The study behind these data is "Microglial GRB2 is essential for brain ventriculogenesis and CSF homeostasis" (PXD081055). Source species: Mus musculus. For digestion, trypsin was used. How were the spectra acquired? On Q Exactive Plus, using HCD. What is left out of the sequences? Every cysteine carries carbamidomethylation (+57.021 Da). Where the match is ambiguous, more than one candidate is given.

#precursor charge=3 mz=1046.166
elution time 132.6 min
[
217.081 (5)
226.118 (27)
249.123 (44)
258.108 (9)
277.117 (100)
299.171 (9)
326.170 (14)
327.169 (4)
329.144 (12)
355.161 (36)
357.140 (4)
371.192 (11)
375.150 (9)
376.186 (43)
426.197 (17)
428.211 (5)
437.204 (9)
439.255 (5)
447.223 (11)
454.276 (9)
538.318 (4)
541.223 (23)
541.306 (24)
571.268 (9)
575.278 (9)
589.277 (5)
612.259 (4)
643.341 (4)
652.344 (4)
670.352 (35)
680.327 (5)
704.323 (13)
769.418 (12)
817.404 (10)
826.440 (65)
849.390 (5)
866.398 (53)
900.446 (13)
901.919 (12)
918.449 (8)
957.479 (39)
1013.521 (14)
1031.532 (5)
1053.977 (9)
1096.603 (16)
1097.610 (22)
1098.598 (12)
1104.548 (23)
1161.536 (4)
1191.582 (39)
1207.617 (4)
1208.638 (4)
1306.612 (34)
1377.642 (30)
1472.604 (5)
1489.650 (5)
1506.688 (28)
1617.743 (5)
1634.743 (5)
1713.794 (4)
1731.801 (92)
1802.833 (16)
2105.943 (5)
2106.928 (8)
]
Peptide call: FEVAQELTLSSEAPQEADSFMGVESGHIK
ID confidence: 0.99
Modifications: none
Elemental formula: C136H210N34O49S
Backbone bonds with an ion: 22 of 28
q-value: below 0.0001
Protein match: Microtubule-associated protein 2 (Map2, P20357)
Location: 1078-1106
Organism: Mus musculus
Peak labels:
m/z 217.081: SE internal
m/z 226.118: PQ internal
m/z 249.123: a2
m/z 258.108: QE internal
m/z 277.117: b2
m/z 299.171: VAQ internal
m/z 327.169: y6-NH3²⁺
m/z 329.144: AQE internal
m/z 355.161: PQE internal
m/z 371.192: QEL internal
m/z 375.150: SSEA internal
m/z 376.186: b3
m/z 426.197: EAPQ internal
m/z 428.211: EVAQ internal
m/z 447.223: b4
m/z 454.276: y4
m/z 541.223: PQEAD internal
m/z 541.306: y5
m/z 575.278: b5
m/z 652.344: y6-H2O
m/z 670.352: y6
m/z 680.327: y13-H2O²⁺
m/z 704.323: b6
m/z 769.418: y7
m/z 817.404: b7
m/z 826.440: y8
m/z 866.398: y16²⁺
m/z 900.446: b8-H2O
m/z 901.919: y17²⁺
m/z 918.449: b8
m/z 957.479: y9
m/z 1013.521: b9-H2O
m/z 1031.532: b9
m/z 1104.548: y10
m/z 1191.582: y11
m/z 1306.612: y12
m/z 1377.642: y13
m/z 1489.650: y14-NH3
m/z 1506.688: y14
m/z 1634.743: y15
m/z 1713.794: y16-H2O
m/z 1731.801: y16
m/z 1802.833: y17
m/z 2105.943: y20